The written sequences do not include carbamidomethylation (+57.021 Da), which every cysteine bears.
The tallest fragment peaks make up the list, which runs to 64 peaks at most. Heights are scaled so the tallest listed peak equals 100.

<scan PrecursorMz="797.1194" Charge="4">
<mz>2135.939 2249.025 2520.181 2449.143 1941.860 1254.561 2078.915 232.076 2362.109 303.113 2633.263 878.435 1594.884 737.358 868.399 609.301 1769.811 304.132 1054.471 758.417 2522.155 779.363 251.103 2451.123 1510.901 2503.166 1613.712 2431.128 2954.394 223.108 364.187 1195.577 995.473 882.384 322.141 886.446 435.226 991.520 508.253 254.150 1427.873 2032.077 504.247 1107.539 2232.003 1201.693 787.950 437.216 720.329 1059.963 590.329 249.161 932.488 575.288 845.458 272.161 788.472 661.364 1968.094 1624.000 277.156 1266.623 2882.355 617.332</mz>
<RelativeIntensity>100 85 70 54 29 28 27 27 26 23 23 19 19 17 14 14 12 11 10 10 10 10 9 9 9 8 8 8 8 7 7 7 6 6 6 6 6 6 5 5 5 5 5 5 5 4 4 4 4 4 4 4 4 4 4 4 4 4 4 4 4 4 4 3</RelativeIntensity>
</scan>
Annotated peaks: [(223.108, "SY-CO internal"), (232.076, "b2+"), (249.161, "YL-CO internal"), (251.103, "SY internal"), (254.150, "LAS-H2O internal"), (272.161, "LAS internal"), (277.156, "YL internal"), (303.113, "b3+"), (304.132, "ASY-H2O internal"), (322.141, "ASY internal"), (364.187, "SYL internal"), (435.226, "ASYL internal"), (437.216, "y3+"), (508.253, "y4+"), (609.301, "y5+"), (720.329, "y6-NH3+"), (737.358, "y6+"), (868.399, "y7+"), (1054.471, "y8+"), (1059.963, "y18-NH3++"), (1254.561, "y10+"), (1613.712, "y13+"), (1769.811, "y14+"), (1941.860, "y16+"), (2078.915, "y17+"), (2135.939, "y18+"), (2232.003, "y19-NH3+"), (2249.025, "y19+"), (2362.109, "y20+"), (2503.166, "y22-NH3+"), (2520.181, "y22+"), (2633.263, "y23+"), (2954.394, "y26+")]
Candidate: CAASYLASIIGHGDRPFDAEWMQTAFDR
Conf.: high
Source protein: Styrene monooxygenase StyA (styA1, A0ABY3YZ84)
Residues: 321-348
Organism: Streptomyces rimosus
Precursor neutral mass: 3184.448 Da
Residues whose order the peaks leave open: C1-A2, S4-Y5, A7-S8, G13-D14, P16-D18, A19-E20, F26-R28

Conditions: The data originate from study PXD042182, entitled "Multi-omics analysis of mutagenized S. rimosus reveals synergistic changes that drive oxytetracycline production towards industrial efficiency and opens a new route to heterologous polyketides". Source species: Streptomyces rimosus subsp. rimosus. Conditions of this sample: material: cells. Peptides were generated by digestion with trypsin. Instrument | Q Exactive HF. Multiply charged fragments may be listed at their singly charged m/z, since the data were charge-deconvoluted.